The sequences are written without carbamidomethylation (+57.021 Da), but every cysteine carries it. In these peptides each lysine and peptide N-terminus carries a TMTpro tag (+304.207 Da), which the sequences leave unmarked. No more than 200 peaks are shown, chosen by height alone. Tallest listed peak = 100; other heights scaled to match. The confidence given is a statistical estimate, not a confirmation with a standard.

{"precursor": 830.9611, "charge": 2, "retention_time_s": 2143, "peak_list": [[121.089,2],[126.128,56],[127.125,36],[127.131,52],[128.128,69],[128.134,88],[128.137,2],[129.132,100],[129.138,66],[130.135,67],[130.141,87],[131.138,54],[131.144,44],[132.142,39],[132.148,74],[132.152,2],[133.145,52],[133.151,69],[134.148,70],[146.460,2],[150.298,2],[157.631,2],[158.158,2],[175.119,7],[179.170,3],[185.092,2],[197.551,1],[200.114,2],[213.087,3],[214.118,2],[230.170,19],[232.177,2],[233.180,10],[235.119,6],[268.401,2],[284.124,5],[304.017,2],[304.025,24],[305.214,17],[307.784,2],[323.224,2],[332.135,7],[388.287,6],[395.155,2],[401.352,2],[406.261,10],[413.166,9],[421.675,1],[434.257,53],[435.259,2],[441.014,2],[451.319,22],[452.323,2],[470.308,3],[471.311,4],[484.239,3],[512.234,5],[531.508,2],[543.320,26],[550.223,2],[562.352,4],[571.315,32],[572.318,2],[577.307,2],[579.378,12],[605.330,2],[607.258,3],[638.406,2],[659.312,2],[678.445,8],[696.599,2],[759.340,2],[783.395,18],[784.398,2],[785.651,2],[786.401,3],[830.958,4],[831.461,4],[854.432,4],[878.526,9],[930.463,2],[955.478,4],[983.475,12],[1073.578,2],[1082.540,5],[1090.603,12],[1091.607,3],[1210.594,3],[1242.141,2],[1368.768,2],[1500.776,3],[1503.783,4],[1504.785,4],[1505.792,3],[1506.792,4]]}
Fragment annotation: 451.319 = y1, 579.378 = y2, 678.445 = y3, 878.526 = y5, 1090.603 = y7, 434.257 = b1, 571.315 = b2, 783.395 = b4, 854.432 = b5, 983.475 = b6, 1082.540 = b7, 1210.594 = b8, 562.352 = y2-NH3, 1073.578 = y7-NH3, 605.330 = y8-H2O^2, 406.261 = a1, 543.320 = a2, 955.478 = a6, 830.958 = parent^2, 185.092 = internal-PD-CO, 213.087 = internal-PD, 235.119 = internal-HP, 284.124 = internal-PDA, 413.166 = internal-PDAE, 512.234 = internal-PDAEV, 305.214 = cleaved tag, 126.128 = tag reporter, 127.125 = tag reporter, 127.131 = tag reporter, 128.128 = tag reporter, 128.134 = tag reporter, 128.137 = tag reporter, 129.132 = tag reporter, 129.138 = tag reporter, 130.135 = tag reporter, 130.141 = tag reporter, 131.138 = tag reporter, 131.144 = tag reporter, 132.142 = tag reporter, 132.148 = tag reporter, 132.152 = tag reporter, 133.145 = tag reporter, 133.151 = tag reporter, 134.148 = tag reporter, 435.259 = b1 13C, 452.323 = y1 13C, 572.318 = b2 13C, 784.398 = b4 13C, 831.461 = parent^2 13C, 1091.607 = y7 13C
Peptide: EHPDAEVQK (confidence 0.99)
PTMs: only the fixed ones; Calculated monoisotopic mass: 1659.9077 Da; Mass error: -0.0 ppm; Bonds covered: 7 of 8; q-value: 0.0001; Neutral mass: 1659.908 Da; Residues whose order the peaks leave open: P3-D4

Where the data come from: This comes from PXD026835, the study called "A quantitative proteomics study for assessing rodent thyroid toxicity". Organism: Rattus norvegicus. Male Wistar rats were fed the direct thyroid toxicant propylthiouracil or the indirect toxicant phenytoin at two doses for 2 or 4 weeks, or 4 weeks plus 2 weeks recovery, with vehicle-diet controls, to study thyroid toxicity by multi-omics. Liver and thyroid proteomes were measured in TMTpro 16-plex mixes, each combining treatment groups, controls and a pooled reference. The runs here are the two fractions of one liver TMT mix. Sample conditions: strain: Wistar (RjHan:WI), male; material: liver; fraction: 2. enzyme=trypsin. Fragmentation by HCD; spectra measured on Q Exactive HF.